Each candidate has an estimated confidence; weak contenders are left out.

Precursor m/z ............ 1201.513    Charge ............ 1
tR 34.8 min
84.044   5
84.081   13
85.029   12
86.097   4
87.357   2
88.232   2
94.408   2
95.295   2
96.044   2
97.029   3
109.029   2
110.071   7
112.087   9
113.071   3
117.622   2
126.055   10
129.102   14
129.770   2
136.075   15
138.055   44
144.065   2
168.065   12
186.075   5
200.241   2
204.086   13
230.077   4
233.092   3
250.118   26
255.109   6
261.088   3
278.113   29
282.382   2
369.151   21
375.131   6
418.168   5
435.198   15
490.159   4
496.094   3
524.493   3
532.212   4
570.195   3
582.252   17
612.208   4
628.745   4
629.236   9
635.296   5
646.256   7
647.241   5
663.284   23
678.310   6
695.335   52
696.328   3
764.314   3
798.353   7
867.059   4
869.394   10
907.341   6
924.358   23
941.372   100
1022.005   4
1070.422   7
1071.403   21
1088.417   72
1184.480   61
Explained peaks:
84.044  imm. E-H2O
86.097  imm. L/I
112.087  imm. R-NH3
136.075  imm. Y
230.077  int. ND
250.118  a2+
278.113  b2+
435.198  int. DRY
490.159  b4-NH3+
646.256  b5-NH3+
663.284  b5+
678.310  y5-NH3+
695.335  y5+
941.372  b7+
1070.422  b8+
1184.480  prec-NH3+
Possible sequences:
1. NYNDRYDEI | 99%
Formula: C51H72N14O20 | Theoretical neutral mass: 1200.5047 Da | Cleavages seen: 5 of 8 | Protein: Large ribosomal subunit protein eL8 (RPL7A, P62424) | Species: Homo sapiens | Measured neutral mass: 1200.506 Da

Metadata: The biological material was derived from Homo sapiens. Immunopeptidomics study profiling the HLA class I ligandome (peptides presented by HLA class I) of the colorectal cancer cell line HCT15 carrying beta-2-microglobulin (HCT15/b2m). HLA class I complexes were immunoprecipitated with the W6/32 antibody and the eluted peptides analysed by LC-MS/MS; a single run is deposited. Digestion enzyme: none used. The data come from Q Exactive.